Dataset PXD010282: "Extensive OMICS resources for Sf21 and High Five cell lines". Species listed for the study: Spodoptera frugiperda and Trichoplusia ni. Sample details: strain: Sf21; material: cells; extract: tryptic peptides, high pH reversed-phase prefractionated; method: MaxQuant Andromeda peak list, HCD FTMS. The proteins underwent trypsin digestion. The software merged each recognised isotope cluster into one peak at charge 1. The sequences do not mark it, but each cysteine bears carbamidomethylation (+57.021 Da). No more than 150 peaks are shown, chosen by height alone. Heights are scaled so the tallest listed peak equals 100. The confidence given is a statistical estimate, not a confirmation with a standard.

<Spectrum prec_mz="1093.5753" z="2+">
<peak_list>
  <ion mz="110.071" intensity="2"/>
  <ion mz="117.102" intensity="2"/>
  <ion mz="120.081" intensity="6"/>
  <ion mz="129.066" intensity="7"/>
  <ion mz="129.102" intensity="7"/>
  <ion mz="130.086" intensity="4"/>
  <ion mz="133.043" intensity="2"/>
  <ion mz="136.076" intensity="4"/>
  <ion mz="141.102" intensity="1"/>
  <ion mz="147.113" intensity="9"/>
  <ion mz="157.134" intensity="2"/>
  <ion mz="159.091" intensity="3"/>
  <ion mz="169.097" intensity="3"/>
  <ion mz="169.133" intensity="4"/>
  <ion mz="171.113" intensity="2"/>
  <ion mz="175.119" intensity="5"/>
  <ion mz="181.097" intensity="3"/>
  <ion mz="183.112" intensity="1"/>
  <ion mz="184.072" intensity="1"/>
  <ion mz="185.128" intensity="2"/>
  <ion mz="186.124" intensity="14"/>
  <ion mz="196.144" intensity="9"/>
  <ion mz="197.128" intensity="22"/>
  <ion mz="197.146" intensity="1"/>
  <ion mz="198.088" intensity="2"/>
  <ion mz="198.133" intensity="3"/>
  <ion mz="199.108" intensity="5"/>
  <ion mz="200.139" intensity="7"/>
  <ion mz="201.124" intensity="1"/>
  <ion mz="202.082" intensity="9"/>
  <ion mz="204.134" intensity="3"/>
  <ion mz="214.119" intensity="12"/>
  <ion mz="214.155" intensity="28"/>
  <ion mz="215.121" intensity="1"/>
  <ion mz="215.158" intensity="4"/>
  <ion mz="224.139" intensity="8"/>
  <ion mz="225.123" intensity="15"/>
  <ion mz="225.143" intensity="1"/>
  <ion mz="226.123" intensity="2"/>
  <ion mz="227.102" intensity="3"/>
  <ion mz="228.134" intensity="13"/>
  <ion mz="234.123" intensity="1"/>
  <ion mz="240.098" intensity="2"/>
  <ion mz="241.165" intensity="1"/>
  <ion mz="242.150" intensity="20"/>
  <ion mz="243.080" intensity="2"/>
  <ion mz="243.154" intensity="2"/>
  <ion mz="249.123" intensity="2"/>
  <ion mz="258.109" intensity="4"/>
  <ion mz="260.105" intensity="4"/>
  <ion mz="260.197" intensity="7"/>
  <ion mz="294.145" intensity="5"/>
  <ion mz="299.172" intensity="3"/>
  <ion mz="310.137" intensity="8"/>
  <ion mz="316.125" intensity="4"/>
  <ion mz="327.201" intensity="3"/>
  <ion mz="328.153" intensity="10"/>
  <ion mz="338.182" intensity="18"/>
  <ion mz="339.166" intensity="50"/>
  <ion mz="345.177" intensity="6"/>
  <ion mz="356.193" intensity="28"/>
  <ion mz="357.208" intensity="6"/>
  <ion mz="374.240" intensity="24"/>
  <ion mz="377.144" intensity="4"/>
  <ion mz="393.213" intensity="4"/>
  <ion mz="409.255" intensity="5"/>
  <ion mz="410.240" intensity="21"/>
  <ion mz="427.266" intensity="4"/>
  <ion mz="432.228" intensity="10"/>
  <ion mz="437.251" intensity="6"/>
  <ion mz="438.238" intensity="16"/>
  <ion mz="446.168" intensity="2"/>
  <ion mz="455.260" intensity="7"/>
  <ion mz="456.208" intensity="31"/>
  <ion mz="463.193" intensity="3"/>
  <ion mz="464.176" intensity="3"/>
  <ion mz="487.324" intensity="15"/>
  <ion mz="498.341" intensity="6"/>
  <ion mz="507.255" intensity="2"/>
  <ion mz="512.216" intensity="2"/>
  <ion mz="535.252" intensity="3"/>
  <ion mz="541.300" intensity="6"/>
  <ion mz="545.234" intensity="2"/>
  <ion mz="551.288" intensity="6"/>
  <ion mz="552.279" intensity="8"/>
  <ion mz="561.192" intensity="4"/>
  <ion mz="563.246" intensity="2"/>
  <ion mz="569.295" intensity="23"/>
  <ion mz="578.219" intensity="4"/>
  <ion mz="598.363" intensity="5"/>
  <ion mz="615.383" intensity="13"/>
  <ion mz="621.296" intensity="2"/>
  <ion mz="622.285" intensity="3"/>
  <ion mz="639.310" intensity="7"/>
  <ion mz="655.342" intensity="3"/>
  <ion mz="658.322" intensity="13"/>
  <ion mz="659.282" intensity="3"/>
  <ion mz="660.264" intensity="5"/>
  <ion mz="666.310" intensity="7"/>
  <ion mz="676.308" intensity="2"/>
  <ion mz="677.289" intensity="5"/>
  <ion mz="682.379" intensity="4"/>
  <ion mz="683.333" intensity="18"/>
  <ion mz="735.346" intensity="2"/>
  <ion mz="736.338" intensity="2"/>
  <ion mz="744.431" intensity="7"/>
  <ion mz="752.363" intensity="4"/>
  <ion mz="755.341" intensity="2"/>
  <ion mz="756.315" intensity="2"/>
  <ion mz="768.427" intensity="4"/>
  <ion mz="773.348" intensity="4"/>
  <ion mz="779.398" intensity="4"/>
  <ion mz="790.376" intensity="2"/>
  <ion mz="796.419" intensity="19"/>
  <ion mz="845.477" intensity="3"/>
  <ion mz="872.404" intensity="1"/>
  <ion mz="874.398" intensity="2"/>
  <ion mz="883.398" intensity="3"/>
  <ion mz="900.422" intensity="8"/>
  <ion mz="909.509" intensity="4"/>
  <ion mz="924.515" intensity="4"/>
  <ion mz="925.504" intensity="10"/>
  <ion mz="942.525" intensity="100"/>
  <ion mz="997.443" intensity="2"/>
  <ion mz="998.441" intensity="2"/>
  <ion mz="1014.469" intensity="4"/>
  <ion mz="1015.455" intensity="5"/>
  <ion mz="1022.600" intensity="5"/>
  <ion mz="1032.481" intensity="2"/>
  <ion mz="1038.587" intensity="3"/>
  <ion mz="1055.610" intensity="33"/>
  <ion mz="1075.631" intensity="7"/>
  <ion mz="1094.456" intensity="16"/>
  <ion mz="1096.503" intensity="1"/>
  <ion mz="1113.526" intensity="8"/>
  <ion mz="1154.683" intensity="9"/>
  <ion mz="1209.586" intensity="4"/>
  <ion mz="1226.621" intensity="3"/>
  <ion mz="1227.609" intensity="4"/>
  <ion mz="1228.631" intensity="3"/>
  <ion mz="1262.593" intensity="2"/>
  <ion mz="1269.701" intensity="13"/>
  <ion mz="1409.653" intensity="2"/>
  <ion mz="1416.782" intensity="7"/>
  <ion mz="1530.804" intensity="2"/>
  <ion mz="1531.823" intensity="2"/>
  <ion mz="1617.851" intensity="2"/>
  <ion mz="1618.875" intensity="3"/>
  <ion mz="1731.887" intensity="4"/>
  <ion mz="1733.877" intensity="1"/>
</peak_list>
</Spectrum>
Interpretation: QINVNSNFDVLPTEQINIK - 0.99
Monoisotopic mass: 2185.1379 Da
Explained intensity: 69%
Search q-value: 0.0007
Protein: LOW QUALITY PROTEIN: uncharacterized protein LOC118277900 (LOC118277900, A0A9R0DYU8)
Organism: Spodoptera frugiperda
Measured neutral mass: 2185.136 Da
Residues whose order the peaks leave open: Q1-I2
Assigned peaks: 120.081: Imm-F; 129.102: y1-H2O; 130.086: y1-NH3; 147.113: y1; 171.113: internal-PT-CO; 181.097: internal-PT-H2O; 184.072: internal-NS-H2O; 186.124: internal-NV-CO; 199.108: internal-PT; 200.139: internal-IN-CO; 202.082: internal-NS; 214.119: internal-NV; 214.155: a2; 215.121: internal-NV iso1; 215.158: a2 iso1; 224.139: b2-H2O; 225.123: b2-NH3; 225.143: b2-H2O iso1; 228.134: internal-IN; 240.098: internal-EQ-H2O; 242.150: b2; 243.154: b2 iso1; 258.109: internal-EQ; 260.197: y2; 310.137: internal-PTE-H2O; 316.125: internal-NSN; 327.201: internal-INV; 328.153: internal-PTE; 338.182: b3-H2O; 339.166: b3-NH3; 356.193: b3; 374.240: y3; 377.144: internal-NFD; 427.266: a4; 437.251: b4-H2O; 438.238: b4-NH3; 455.260: b4; 456.208: internal-PTEQ; 463.193: internal-NSNF; 464.176: internal-SNFD; 487.324: y4; 551.288: b5-H2O; 552.279: b5-NH3; 569.295: internal-PTEQI; 598.363: y5-NH3; 615.383: y5; 639.310: b6-NH3; 683.333: internal-PTEQIN; 744.431: y6; 752.363: b7-H2O; 845.477: y7; 900.422: b8-NH3; 924.515: y8-H2O; 925.504: y8-NH3; 942.525: y8; 1014.469: b9-H2O; 1015.455: b9-NH3; 1032.481: b9; 1038.587: y9-NH3; 1055.610: y9; 1113.526: b10-H2O; 1154.683: y10; 1226.621: b11-H2O; 1227.609: b11-NH3; 1269.701: y11; 1416.782: y12; 1530.804: y13; 1617.851: y14; 1731.887: y15